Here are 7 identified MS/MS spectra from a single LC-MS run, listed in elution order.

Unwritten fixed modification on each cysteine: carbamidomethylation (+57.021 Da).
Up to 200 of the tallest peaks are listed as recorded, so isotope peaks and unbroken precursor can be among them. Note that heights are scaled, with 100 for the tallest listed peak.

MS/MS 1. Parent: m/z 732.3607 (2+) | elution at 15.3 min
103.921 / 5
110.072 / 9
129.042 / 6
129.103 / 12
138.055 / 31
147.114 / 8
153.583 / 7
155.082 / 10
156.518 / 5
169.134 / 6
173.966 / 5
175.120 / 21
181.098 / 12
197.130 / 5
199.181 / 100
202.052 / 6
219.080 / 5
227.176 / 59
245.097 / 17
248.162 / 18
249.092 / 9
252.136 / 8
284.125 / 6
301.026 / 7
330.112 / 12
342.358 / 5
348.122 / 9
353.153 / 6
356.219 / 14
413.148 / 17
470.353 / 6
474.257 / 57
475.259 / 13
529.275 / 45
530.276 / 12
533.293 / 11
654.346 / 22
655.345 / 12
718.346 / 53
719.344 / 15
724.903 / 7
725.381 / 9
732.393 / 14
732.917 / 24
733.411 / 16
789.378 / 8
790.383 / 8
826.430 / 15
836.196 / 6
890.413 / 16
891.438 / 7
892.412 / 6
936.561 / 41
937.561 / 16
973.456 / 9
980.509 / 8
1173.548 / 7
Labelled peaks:
147.114: y_1+ +K
248.162: y_2+ +T
474.257: y_4+ +PE
718.346: y_6+ +PM[+15.9949]
789.378: y_7+ +A
227.176: b_2+ +LL
356.219: b_3+ +E
129.103: y_1-H2O+
654.346: y_6-CH4SO+
725.381: y_7-CH4SO+
826.430: y_8-CH4SO+
1173.548: y_11-CH4SO+
199.181: a_2+
219.080: AM[+15.9949] internal
245.097: PM[+15.9949] internal
249.092: M[+15.9949]T internal
330.112: EAM[+15.9949]-H2O internal
348.122: EAM[+15.9949] internal
475.259: y_4+ iso1
655.345: y_6-CH4SO+ iso1
719.344: y_6+ iso1
790.383: y_7+ iso1
Possible sequences:
1) LLEAM[+15.9949]TAPM[+15.9949]PETK - confident
Theoretical neutral mass: 1462.7048 Da
Precursor mass error: +1.4 ppm
Explained intensity: 54%
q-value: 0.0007
Protein's organism: Nitrospira moscoviensis
Measured neutral mass: 1462.707 Da
Residues whose order the peaks leave open: A4-T6, P8-M9, P10-E11

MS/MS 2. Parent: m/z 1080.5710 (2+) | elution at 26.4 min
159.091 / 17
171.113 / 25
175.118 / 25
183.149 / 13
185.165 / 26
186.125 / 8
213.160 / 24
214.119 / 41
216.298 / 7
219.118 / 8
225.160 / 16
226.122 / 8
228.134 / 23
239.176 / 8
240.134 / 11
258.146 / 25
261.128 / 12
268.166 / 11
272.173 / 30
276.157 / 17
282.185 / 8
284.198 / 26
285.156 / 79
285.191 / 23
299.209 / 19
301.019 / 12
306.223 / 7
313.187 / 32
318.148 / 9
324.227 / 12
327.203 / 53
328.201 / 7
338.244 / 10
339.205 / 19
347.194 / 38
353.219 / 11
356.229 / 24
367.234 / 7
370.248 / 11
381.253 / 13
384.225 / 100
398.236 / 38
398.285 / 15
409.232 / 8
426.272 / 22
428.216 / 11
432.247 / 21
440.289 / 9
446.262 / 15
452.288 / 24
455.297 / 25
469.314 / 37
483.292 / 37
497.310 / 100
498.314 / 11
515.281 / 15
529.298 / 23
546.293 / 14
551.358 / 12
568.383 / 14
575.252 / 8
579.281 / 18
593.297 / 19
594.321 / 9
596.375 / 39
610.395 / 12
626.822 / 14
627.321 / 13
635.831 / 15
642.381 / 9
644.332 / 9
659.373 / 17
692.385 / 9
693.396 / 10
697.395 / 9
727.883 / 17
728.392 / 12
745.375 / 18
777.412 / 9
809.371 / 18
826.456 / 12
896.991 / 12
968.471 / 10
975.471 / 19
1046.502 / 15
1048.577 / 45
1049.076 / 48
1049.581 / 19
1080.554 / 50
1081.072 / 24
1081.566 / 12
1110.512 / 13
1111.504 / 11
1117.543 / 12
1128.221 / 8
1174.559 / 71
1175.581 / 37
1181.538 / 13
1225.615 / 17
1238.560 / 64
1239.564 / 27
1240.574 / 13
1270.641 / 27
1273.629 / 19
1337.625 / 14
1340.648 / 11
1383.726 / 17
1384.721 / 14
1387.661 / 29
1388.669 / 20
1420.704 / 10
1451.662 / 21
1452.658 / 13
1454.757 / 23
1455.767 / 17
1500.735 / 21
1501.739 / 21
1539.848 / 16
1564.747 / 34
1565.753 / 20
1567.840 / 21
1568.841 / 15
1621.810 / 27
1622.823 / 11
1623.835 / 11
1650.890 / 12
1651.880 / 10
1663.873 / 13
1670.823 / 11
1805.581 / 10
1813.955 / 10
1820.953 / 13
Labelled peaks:
276.157: y_2+ +EK
347.194: y_3+ +A
446.262: y_4+ +V
593.297: y_5+ +M[+15.9949]
777.412: y_7+ +AL
171.113: b_2+ +AV
428.216: b_4+ +QE
697.395: b_6+ +IR
1270.641: b_11+
635.831: b_11++
1383.726: b_12+ +L
1454.757: b_13+ +A
727.883: b_13++
1567.840: b_14+ +L
1813.955: b_16+ +M[+15.9949]V
258.146: y_2-H2O+
529.298: y_5-CH4SO+
642.381: y_6-CH4SO+
626.822: b_11-H2O++
1650.890: b_15-CH4SO+
1539.848: a_14+
1048.577: parent-CH4SO++
627.321: b_11-H2O++ iso1
1049.076: parent-CH4SO++ iso1
1049.581: parent-CH4SO++ iso2
1384.721: b_12+ iso1
1455.767: b_13+ iso1
1568.841: b_14+ iso1
1651.880: b_15-CH4SO+ iso1
Possible sequences:
1) AVQEIRNQTTELALM[+15.9949]VAEK - fairly confident
Theoretical neutral mass: 2159.1256 Da
Precursor mass error: +0.8 ppm
Explained intensity: 21%
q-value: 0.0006
Protein's organism: Nitrospira moscoviensis
Measured neutral mass: 2159.127 Da
Residues whose order the peaks leave open: A1-V2, Q3-E4, I5-R6, N7-E11, E18-K19

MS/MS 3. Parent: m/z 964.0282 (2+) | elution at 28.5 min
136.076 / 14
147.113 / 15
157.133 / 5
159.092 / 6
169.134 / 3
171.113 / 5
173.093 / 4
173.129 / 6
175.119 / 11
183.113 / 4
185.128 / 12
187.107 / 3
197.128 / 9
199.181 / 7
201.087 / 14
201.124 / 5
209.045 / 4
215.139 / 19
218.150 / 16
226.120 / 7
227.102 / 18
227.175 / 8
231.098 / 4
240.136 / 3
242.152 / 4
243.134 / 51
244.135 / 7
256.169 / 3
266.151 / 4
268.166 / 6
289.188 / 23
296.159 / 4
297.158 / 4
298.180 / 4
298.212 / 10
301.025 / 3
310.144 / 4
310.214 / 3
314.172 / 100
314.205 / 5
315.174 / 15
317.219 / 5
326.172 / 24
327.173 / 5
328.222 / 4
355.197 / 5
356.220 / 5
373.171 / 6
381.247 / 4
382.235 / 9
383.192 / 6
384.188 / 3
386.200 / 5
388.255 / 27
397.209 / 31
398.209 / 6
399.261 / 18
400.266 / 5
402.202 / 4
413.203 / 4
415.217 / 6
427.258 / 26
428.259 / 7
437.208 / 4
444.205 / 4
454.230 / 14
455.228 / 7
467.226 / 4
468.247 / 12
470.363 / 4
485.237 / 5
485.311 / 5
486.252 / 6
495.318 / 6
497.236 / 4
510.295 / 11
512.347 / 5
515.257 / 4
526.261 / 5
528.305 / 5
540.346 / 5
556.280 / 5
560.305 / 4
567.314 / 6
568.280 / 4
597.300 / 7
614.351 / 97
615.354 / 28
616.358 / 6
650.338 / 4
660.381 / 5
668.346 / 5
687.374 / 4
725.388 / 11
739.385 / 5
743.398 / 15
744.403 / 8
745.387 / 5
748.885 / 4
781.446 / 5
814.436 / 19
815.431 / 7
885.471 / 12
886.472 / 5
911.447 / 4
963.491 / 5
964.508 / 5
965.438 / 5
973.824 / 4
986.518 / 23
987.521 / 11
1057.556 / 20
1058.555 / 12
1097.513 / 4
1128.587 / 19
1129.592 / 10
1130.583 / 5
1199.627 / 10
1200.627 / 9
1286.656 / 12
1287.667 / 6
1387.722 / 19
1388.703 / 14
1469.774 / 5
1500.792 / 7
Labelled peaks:
147.113: y_1+ +K
218.150: y_2+ +A
289.188: y_3+ +A
388.255: y_4+ +V
614.351: y_6+ +PE
743.398: y_7+ +E
814.436: y_8+ +A
885.471: y_9+ +A
986.518: y_10+ +T
1057.556: y_11+ +A
1128.587: y_12+ +A
1199.627: y_13+ +A
1286.656: y_14+ +S
1387.722: y_15+ +T
1500.792: y_16+ +L
243.134: b_2+ +LE
314.172: b_3+ +A
427.258: b_4+ +L
540.346: b_5+ +L
201.124: y_2-NH3+
725.388: y_7-H2O+
556.280: y_12-NH3++
296.159: b_3-H2O+
781.446: b_8-H2O+
215.139: a_2+
399.261: a_4+
512.347: a_5+
157.133: AL-CO internal
171.113: VA internal
173.093: AT internal
185.128: AL internal
199.181: LL-CO internal
201.087: EA internal
227.102: EP internal
227.175: LL internal
242.152: VAA internal
298.212: ALL internal
310.214: LLT-H2O internal
326.172: PEV internal
328.222: LLT internal
373.171: TAAE internal
397.209: PEVA internal
468.247: PEVAA internal
244.135: b_2+ iso1
315.174: b_3+ iso1
327.173: PEV internal iso1
398.209: PEVA internal iso1
400.266: a_4+ iso1
428.259: b_4+ iso1
615.354: y_6+ iso1
616.358: y_6+ iso2
744.403: y_7+ iso1
886.472: y_9+ iso1
987.521: y_10+ iso1
1058.555: y_11+ iso1
1129.592: y_12+ iso1
1200.627: y_13+ iso1
1287.667: y_14+ iso1
Possible sequences:
1) LEALLTSAAATAAEPEVAAK - confident
Theoretical neutral mass: 1926.0310 Da
Precursor mass error: +5.6 ppm
Explained intensity: 71%
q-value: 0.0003
Protein's organism: Nitrospira moscoviensis
Measured neutral mass: 1926.042 Da
Residues whose order the peaks leave open: L1-E2, P15-E16

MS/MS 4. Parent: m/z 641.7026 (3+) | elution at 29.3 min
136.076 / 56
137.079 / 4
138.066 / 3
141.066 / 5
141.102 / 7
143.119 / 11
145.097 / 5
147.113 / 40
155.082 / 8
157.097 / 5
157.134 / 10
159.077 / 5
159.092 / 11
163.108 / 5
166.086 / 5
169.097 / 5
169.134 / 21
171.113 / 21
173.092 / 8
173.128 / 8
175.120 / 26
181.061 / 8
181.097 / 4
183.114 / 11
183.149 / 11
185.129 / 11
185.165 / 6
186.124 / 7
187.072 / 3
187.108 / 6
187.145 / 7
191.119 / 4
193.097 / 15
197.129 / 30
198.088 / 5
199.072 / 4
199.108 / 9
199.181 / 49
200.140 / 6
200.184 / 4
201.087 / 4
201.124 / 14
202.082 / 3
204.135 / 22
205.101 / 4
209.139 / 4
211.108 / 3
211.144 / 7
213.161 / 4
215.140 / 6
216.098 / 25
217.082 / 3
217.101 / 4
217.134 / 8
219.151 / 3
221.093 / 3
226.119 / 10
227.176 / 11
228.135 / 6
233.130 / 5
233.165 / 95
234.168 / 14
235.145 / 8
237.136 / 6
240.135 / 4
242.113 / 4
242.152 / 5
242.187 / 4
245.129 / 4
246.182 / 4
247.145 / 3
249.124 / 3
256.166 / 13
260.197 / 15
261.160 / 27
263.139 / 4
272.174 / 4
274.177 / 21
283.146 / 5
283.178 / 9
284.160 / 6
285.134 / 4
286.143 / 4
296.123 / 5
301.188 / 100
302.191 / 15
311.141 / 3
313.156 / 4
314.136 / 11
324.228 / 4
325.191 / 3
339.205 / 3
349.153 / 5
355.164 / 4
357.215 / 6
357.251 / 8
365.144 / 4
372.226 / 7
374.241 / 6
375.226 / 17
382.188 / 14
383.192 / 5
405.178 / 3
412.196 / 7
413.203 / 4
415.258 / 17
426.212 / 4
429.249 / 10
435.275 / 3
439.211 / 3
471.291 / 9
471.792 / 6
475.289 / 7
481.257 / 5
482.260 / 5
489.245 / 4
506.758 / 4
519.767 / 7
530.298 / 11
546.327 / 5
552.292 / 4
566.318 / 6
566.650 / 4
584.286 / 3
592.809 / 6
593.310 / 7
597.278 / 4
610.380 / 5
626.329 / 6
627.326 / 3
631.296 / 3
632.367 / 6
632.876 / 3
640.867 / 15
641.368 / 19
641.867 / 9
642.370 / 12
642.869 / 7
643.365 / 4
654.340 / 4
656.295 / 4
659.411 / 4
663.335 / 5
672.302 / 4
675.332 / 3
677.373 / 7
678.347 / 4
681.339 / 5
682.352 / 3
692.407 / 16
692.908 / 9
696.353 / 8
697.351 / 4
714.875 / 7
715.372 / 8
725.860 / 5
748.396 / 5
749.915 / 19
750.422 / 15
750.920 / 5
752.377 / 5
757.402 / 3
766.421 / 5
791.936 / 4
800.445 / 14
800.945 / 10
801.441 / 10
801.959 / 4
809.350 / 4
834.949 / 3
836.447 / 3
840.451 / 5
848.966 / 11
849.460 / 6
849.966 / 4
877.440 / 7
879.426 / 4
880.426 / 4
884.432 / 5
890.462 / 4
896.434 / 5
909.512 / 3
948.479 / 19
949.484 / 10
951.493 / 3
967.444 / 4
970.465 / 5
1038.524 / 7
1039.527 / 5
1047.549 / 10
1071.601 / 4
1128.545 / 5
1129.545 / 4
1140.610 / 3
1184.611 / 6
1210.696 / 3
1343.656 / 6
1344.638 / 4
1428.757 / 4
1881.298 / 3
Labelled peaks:
147.113: y_1+ +K
260.197: y_2+ +L
374.241: y_3+ +N
475.289: y_4+ +T
546.327: y_5+ +A
659.411: y_6+ +I
1071.601: y_10+
692.407: y_13++ +VGR
749.915: y_14++ +D
800.445: y_15++ +T
848.966: y_16++ +P
566.318: y_16+++
227.176: b_2+ +LI
324.228: b_3+ +P
242.187: y_2-H2O+
357.215: y_3-NH3+
757.402: y_7-NH3+
1210.696: y_11-NH3+
791.936: y_15-NH3++
840.451: y_16-NH3++
766.421: b_15-H2O++
199.181: a_2+
200.184: a_2+ iso1
566.650: y_16+++ iso1
692.908: y_13++ iso1
750.422: y_14++ iso1
750.920: y_14++ iso2
800.945: y_15++ iso1
801.441: y_15++ iso2
849.460: y_16++ iso1
849.966: y_16++ iso2
Possible sequences:
1) LIPTDVGRPISDIATNLK - confident
Theoretical neutral mass: 1922.0837 Da
Precursor mass error: +1.2 ppm
Explained intensity: 18%
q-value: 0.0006
Protein's organism: Nitrospira moscoviensis
Measured neutral mass: 1922.086 Da
Residues whose order the peaks leave open: V6-R8, P9-D12

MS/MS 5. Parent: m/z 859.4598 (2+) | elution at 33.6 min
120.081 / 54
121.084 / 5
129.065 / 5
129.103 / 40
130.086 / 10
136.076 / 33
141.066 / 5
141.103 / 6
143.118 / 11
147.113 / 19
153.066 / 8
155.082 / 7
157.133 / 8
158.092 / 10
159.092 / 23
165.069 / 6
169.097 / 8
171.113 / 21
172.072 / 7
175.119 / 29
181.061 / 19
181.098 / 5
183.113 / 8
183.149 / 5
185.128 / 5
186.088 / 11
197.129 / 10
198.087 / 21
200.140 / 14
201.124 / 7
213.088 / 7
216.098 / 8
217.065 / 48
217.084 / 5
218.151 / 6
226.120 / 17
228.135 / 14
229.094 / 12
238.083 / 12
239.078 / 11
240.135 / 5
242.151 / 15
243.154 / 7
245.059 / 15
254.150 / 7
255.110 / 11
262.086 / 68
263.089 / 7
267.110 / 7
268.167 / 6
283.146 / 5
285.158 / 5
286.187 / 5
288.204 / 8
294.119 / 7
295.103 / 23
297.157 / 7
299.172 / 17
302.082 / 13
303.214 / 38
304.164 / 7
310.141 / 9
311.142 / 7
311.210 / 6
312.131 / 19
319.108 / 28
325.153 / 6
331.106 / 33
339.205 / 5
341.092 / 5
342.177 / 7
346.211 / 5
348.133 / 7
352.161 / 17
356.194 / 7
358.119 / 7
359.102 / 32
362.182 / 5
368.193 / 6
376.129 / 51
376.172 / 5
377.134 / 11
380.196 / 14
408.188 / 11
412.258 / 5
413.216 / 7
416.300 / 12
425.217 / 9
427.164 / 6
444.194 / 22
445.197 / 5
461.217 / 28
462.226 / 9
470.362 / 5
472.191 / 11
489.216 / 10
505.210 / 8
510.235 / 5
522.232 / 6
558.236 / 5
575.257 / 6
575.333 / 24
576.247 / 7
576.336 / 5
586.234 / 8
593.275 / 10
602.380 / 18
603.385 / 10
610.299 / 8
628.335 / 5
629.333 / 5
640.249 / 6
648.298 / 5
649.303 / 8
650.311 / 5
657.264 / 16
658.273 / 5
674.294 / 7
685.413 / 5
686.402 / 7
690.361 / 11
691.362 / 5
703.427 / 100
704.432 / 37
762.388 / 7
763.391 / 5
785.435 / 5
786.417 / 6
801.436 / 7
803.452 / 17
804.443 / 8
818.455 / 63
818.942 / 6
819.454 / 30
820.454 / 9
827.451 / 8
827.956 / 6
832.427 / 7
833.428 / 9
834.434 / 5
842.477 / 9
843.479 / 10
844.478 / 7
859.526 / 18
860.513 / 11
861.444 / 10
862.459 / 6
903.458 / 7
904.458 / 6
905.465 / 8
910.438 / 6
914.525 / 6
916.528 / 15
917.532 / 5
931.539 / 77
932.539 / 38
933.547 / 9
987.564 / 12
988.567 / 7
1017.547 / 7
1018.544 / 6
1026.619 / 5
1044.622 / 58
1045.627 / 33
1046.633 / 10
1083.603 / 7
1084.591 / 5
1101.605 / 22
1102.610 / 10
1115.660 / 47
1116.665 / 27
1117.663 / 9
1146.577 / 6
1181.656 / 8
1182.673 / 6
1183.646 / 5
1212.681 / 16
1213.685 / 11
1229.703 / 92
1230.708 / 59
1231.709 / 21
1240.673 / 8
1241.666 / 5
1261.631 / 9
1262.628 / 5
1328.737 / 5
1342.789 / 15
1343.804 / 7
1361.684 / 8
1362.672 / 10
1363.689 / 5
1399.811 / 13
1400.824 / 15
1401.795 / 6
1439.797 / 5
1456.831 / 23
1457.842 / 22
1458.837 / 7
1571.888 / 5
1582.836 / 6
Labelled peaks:
147.113: y_1+ +K
303.214: y_2+ +R
416.300: y_3+ +I
602.380: y_4+ +W
703.427: y_5+ +T
818.455: y_6+ +D
931.539: y_7+ +L
1044.622: y_8+ +L
1115.660: y_9+ +A
1229.703: y_10+ +N
1342.789: y_11+ +I
1399.811: y_12+ +G
1456.831: y_13+ +G
262.086: b_2+ +M[+15.9949]N
319.108: b_3+ +G
376.129: b_4+ +G
489.216: b_5+ +I
674.294: b_7+ +NA
129.103: y_1-H2O+
130.086: y_1-NH3+
286.187: y_2-NH3+
685.413: y_5-H2O+
686.402: y_5-NH3+
1026.619: y_8-H2O+
1212.681: y_10-NH3+
1439.797: y_13-NH3+
198.087: b_2-CH4SO+
245.059: b_2-NH3+
255.110: b_3-CH4SO+
302.082: b_3-NH3+
312.131: b_4-CH4SO+
358.119: b_4-H2O+
359.102: b_4-NH3+
425.217: b_5-CH4SO+
472.191: b_5-NH3+
586.234: b_6-NH3+
610.299: b_7-CH4SO+
657.264: b_7-NH3+
348.133: a_4+
461.217: a_5+
143.118: GI-CO internal
157.133: AL-CO internal
158.092: NA-CO internal
171.113: GI internal
172.072: NG internal
185.128: AL internal
186.088: NA internal
200.140: IN-CO internal
217.084: DT internal
228.135: IN internal
229.094: NGG internal
285.158: GIN internal
299.172: INA internal
342.177: NGGI internal
356.194: GINA internal
412.258: INAL internal
159.092: Imm-W
263.089: b_2+ iso1
377.134: b_4+ iso1
603.385: y_4+ iso1
704.432: y_5+ iso1
819.454: y_6+ iso1
820.454: y_6+ iso2
932.539: y_7+ iso1
933.547: y_7+ iso2
1045.627: y_8+ iso1
1046.633: y_8+ iso2
1116.665: y_9+ iso1
1117.663: y_9+ iso2
1213.685: y_10-NH3+ iso1
1230.708: y_10+ iso1
1231.709: y_10+ iso2
1343.804: y_11+ iso1
1400.824: y_12+ iso1
1457.842: y_13+ iso1
1458.837: y_13+ iso2
Possible sequences:
1) M[+15.9949]NGGINALLDTWIRK - confident
Theoretical neutral mass: 1716.8981 Da
Precursor mass error: +4.0 ppm
Explained intensity: 58%
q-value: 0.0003
Measured neutral mass: 1716.905 Da
Residues whose order the peaks leave open: M1-N2

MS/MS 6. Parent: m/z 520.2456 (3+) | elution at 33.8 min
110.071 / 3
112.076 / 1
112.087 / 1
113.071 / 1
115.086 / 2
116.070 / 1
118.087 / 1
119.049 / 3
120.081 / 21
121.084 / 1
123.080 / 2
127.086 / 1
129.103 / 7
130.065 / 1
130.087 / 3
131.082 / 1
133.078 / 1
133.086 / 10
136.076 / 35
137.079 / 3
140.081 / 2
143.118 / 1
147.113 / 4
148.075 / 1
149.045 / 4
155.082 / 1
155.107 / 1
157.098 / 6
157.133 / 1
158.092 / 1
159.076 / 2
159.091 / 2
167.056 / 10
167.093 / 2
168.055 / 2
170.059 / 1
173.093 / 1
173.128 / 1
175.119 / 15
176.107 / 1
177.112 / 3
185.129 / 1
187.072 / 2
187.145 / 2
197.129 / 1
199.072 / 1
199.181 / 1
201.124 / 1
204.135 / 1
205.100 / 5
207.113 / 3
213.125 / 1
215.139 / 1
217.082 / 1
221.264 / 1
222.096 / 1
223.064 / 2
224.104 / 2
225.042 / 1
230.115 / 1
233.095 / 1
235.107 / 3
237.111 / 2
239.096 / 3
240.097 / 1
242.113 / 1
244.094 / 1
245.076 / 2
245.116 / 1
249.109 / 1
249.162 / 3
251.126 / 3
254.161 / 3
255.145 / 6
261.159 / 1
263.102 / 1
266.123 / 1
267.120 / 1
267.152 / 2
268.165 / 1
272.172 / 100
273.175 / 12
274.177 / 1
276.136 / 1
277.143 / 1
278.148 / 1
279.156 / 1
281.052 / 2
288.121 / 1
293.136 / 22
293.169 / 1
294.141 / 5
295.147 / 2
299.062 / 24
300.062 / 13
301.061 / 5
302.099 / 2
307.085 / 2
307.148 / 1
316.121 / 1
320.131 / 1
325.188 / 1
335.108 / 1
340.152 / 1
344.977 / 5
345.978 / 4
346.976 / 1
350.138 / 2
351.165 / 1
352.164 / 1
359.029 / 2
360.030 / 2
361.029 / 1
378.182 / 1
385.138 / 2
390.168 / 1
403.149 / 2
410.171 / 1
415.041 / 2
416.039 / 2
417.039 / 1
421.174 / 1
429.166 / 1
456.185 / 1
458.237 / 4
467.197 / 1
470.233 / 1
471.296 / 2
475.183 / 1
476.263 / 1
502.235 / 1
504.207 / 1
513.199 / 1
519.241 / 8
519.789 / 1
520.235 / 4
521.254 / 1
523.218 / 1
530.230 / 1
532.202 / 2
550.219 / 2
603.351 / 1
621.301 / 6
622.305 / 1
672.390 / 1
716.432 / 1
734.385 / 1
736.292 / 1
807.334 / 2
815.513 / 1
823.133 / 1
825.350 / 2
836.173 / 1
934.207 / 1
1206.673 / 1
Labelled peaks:
175.119: y_1+ +R
272.172: y_2+ +P
458.237: y_4+ +AD
621.301: y_5+ +Y
734.385: y_6+ +L
159.076: b_2+ +TG
288.121: b_3+ +E
403.149: b_4+ +D
550.219: b_5+ +F
825.350: b_8+ +FGA
158.092: y_1-NH3+
254.161: y_2-H2O+
255.145: y_2-NH3+
385.138: b_4-H2O+
532.202: b_5-H2O+
736.292: b_7-H2O+
807.334: b_8-H2O+
131.082: a_2+
157.133: AL-CO internal
185.129: AL internal
187.072: GE internal
207.113: YA-CO internal
217.082: ED-CO internal
235.107: YA internal
245.076: ED internal
263.102: DF internal
267.152: FF-CO internal
276.136: FGA internal
295.147: FF internal
302.099: GED internal
350.138: YAD internal
352.164: FFG internal
410.171: DFF internal
467.197: DFFG internal
112.087: Imm-R-NH3
120.081: Imm-F
136.076: Imm-Y
121.084: Imm-F iso1
137.079: Imm-Y iso1
273.175: y_2+ iso1
274.177: y_2+ iso2
622.305: y_5+ iso1
Possible sequences:
1) TGEDFFGALYADPR - confident
Theoretical neutral mass: 1557.7100 Da
Precursor mass error: +3.2 ppm
Explained intensity: 49%
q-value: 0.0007
Protein's organism: Nitrospira moscoviensis
Measured neutral mass: 1557.715 Da
Residues whose order the peaks leave open: T1-G2, F6-A8, A11-D12

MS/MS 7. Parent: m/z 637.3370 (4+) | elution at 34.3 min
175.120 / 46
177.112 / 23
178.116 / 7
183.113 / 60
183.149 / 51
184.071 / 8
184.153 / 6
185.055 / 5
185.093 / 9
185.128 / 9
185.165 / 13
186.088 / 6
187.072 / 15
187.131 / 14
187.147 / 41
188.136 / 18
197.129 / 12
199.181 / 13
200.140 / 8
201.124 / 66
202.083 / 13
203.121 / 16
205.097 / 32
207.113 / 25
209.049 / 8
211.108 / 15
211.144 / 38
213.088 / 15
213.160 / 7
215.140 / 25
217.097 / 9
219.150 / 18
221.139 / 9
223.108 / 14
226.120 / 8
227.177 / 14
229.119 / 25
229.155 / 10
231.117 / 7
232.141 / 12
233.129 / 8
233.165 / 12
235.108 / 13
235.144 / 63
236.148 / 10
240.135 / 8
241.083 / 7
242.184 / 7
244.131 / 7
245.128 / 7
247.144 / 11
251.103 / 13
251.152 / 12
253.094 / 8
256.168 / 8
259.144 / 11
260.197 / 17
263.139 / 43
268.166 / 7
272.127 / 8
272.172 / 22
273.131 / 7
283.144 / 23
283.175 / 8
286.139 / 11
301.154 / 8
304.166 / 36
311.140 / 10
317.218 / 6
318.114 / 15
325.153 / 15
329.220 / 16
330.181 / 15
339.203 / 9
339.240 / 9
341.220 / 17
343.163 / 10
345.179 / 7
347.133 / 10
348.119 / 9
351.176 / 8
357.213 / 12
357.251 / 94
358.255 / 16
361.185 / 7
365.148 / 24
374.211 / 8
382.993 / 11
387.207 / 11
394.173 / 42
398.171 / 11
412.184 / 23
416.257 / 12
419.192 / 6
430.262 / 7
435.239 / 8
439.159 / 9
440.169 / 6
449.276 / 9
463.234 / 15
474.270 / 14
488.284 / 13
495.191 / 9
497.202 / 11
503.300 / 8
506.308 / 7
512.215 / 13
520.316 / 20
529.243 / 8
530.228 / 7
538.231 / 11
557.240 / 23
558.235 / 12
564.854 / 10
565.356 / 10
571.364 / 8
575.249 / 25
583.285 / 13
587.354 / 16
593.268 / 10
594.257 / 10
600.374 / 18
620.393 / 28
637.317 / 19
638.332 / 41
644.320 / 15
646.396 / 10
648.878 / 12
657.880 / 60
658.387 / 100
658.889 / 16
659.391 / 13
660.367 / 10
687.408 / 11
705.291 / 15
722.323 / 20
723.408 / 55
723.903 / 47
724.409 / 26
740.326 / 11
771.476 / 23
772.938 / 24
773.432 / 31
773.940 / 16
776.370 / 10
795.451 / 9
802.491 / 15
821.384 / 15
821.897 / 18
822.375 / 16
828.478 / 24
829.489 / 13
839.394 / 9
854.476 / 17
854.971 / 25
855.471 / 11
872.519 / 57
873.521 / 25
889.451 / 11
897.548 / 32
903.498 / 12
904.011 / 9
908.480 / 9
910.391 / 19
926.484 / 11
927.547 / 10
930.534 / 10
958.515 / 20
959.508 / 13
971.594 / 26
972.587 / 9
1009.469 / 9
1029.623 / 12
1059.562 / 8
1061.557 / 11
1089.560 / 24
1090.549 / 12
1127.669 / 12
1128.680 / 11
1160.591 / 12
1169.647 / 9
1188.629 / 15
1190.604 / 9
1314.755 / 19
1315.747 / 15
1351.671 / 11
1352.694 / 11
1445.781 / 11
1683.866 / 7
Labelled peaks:
260.197: y_2+ +LK
357.251: y_3+ +P
520.316: y_4+ +Y
802.491: y_7+ +PGK
268.166: y_7+++
1029.623: y_9+ +AR
564.854: y_10++ +V
1314.755: y_12+ +GE
657.880: y_12++
1445.781: y_13+ +M
723.408: y_13++
772.938: y_14++ +V
854.476: y_15++ +Y
904.011: y_16++ +V
229.119: b_2+ +EV
343.163: b_3+ +N
740.326: b_6+ +SYF
839.394: b_7+ +V
339.240: y_3-H2O+
648.878: y_12-H2O++
211.108: b_2-H2O+
325.153: b_3-H2O+
412.184: b_4-H2O+
575.249: b_5-H2O+
722.323: b_6-H2O+
821.384: b_7-H2O+
822.375: b_7-NH3+
201.124: a_2+
283.175: PGK internal
286.139: GEV internal
301.154: VNS internal
318.114: MGE internal
347.133: NSY-H2O internal
365.148: NSY internal
374.211: YPL internal
398.171: SYF internal
512.215: NSYF internal
358.255: y_3+ iso1
565.356: y_10++ iso1
854.971: y_15++ iso1
855.471: y_15++ iso2
1315.747: y_12+ iso1
Possible sequences:
1) EVNSYFVYVMGEVARPGKYPLK - confident
Theoretical neutral mass: 2545.3039 Da
Precursor mass error: +5.9 ppm
Explained intensity: 26%
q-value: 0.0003
Protein's organism: Nitrospira moscoviensis
Measured neutral mass: 2545.319 Da
Residues whose order the peaks leave open: E1-V2, S4-F6, G11-E12, A14-R15, P16-K18, L21-K22

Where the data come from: Sample source (organism): Nitrospira moscoviensis. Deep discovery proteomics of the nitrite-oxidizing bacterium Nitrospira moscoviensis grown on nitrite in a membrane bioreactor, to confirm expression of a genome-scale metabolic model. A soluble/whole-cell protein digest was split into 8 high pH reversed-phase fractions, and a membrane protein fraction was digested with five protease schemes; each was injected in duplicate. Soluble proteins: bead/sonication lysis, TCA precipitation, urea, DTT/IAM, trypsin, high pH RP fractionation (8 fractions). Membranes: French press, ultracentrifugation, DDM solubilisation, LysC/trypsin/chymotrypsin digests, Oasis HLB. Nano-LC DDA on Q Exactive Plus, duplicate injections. Sample conditions: strain: M-1; genome: NZ_CP011801.1; material: cells; medium: NOB mineral salts medium with nitrite; setting: membrane bioreactor, steady state; extract: membrane protein fraction (DDM solubilised). Digest: trypsin.